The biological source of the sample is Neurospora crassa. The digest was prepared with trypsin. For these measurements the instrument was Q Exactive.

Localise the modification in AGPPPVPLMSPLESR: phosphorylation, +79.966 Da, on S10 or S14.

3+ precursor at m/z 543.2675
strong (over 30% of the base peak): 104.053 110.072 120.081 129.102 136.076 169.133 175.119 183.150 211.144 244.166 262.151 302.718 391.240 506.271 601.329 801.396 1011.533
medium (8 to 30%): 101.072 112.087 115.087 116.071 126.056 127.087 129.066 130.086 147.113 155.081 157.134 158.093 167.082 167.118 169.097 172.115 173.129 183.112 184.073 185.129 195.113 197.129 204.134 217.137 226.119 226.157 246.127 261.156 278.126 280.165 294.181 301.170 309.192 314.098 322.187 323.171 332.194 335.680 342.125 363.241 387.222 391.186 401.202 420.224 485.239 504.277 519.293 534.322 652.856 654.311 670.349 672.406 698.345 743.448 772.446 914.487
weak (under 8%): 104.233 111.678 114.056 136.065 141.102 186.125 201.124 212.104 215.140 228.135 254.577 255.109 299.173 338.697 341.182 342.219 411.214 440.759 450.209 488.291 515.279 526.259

Ion(s) y2 at 262.151, y5++ at 301.170 and y5 at 601.329: match for S10, no match for S14. With the modification at S10, the peptide reads AGPPPVPLMS(+79.97)PLESR.

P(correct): 0.99
Fragment annotation:
  101.072 a2
  104.053 immonium M
  112.087 immonium R-NH3
  129.066 b2
  158.093 y1-NH3
  175.119 y1
  226.119 b3
  262.151 y2
  294.181 internal PPV
  301.170 y5++
  323.171 b4
  335.680 y6-H3PO4++
  401.202 y7-H3PO4++
  420.224 b5
  504.277 y4
  506.271 y9-H3PO4++
  519.293 b6
  601.329 y5
  652.856 y12-H3PO4++
  670.349 y6-H3PO4
  801.396 y7-H3PO4
  1011.533 y9-H3PO4